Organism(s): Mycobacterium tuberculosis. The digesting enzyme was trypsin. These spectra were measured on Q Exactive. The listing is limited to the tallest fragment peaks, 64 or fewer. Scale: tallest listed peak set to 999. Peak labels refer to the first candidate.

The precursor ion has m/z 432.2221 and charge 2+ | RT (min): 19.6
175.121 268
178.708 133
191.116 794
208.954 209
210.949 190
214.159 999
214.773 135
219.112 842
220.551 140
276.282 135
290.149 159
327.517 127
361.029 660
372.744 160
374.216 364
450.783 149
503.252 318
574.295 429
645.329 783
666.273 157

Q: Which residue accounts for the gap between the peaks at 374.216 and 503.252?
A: The interval measures 129.036 and matches glutamate (E), residue mass 129.043.

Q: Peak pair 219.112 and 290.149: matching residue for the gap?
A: That is a gap of 71.037, so it matches alanine (A) (residue mass 71.037).

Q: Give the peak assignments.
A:
mz,ion
175.121,y1
191.116,a2
219.112,b2
290.149,b3
374.216,y4
503.252,y5
574.295,y6
645.329,y7

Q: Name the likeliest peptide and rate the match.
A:
#1 FAAAEAAGR [near certain]

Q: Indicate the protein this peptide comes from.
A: Small ribosomal subunit protein bS1 (rpsA, P9WH43), residues 435 to 443.

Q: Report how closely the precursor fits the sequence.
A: The m/z calculates to 432.2221, so the error is -0.1 ppm.

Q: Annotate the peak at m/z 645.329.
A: At m/z 645.329 the ion is y7, which denotes the last 7 residues (AAEAAGR), charge 1+.